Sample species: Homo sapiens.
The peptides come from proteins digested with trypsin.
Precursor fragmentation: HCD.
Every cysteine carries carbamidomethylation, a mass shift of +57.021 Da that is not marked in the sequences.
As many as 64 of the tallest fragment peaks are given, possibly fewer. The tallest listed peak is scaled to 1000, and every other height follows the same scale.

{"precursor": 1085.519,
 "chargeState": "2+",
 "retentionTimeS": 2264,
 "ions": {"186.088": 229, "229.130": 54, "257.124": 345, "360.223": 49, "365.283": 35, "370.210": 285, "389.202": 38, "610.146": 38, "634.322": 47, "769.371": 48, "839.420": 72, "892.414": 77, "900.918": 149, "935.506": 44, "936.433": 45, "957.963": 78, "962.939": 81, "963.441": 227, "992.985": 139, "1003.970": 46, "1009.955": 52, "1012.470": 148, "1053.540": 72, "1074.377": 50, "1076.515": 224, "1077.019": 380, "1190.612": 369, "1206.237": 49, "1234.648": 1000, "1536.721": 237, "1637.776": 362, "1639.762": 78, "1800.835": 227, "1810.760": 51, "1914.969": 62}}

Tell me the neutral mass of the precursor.
The value is 2169.023 Da, the product of (m/z − 1.00728) and 2.

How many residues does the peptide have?
The peptide is 19 residues long.

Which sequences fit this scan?
NAALYTGSSDHTIRCYNVK
Reliability: very strong

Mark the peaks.
mz,ion
186.088,b_2
229.130,a_3
257.124,b_3
360.223,y_3
370.210,b_4
634.322,b_6
839.420,y_6
892.414,y_15-NH3++
900.918,y_15++
962.939,b_17++
992.985,y_17++
1003.970,b_18-NH3++
1012.470,b_18++
1053.540,y_8
1076.515,parent-H2O++
1077.019,parent-NH3++
1190.612,y_9
1536.721,y_13
1637.776,y_14
1800.835,y_15

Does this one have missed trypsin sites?
Yes: after R14 (1 in all).

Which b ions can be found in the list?
b2, b3, b4, b6, b17 and b18.

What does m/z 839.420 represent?
What appears at m/z 839.420 is y_6, namely the last 6 residues (RCYNVK), charge 1+.